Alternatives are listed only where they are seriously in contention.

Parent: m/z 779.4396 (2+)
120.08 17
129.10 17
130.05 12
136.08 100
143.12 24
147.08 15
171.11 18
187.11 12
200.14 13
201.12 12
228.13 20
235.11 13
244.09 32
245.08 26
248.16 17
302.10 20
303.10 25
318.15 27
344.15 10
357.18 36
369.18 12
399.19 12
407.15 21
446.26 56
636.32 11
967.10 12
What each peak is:
| m/z | ion |
|---|---|
| 129.10 | y(1)-H2O |
| 200.14 | a(2) |
| 228.13 | b(2) |
| 248.16 | y(2) |
| 357.18 | b(3) |
| 446.26 | y(4) |
Best match: INELSDLTLLPTTK
Chance of being right: 0.80
Lower-ranked matches: another sequence or form, probability 0.20

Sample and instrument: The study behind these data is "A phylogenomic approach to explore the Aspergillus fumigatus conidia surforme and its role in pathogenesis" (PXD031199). Experimental condition: material: conidial surface peptides (trypsin shaving); medium: potato dextrose agar. The digesting enzyme was trypsin. Spectra were acquired on Q Exactive HF.